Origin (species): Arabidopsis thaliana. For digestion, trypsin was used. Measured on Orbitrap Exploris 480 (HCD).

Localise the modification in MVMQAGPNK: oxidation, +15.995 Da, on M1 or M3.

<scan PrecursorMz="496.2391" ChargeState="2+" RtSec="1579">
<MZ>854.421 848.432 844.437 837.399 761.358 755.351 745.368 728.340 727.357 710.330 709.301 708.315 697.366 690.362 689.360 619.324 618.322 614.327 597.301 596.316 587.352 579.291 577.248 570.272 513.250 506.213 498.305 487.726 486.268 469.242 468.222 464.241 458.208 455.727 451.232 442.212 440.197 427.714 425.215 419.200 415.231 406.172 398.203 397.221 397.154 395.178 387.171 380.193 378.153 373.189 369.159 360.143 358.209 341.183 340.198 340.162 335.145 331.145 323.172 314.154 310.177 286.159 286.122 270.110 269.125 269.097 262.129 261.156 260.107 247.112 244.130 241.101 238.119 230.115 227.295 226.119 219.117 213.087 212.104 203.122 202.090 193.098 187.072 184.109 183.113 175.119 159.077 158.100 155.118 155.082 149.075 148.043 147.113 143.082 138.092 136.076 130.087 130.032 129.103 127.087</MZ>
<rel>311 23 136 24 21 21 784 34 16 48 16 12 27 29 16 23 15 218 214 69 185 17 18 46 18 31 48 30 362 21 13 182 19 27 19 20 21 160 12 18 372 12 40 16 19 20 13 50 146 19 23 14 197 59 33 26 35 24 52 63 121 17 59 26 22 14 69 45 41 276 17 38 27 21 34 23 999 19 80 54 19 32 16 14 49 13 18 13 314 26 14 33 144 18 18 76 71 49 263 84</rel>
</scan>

Result: site M1, M[Oxidation]VMQAGPNK. Supporting ion data: b2 at 247.112, y7 at 745.368 and y8 at 844.437. Fit: M1, not M3.

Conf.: 0.99
Matched peaks: y1 = 147.113 | y2 = 261.156 | y3 = 358.209 | y4 = 415.231 | y5 = 486.268 | y6 = 614.327 | y7 = 745.368 | y7 2+ = 373.189 | y8 = 844.437 | b2 = 247.112 | b3 = 378.153 | b4 = 506.213 | b5 = 577.248 | y1-H2O = 129.103 | y1-NH3 = 130.087 | y2-NH3 = 244.130 | y3-H2O = 340.198 | y3-NH3 = 341.183 | y4-H2O = 397.221 | y4-NH3 = 398.203 | y5-NH3 = 469.242 | y6-NH3 = 597.301 | y7-NH3 = 728.340 | b2-CH4SO = 183.113 | b3-CH4SO = 314.154 | b3-H2O = 360.143 | b4-CH4SO = 442.212 | b5-CH4SO = 513.250 | b6-CH4SO = 570.272 | a2 = 219.117 | precursor-CH4SO 2+ = 464.241 | precursor-NH3 2+ = 487.726 | int GP-CO = 127.087 | int GP = 155.082 | int PN-CO = 184.109 | int PN = 212.104 | int AGP = 226.119 | int MQ = 260.107 | int GPN = 269.125 | int MQA = 331.145 | int AGPN = 340.162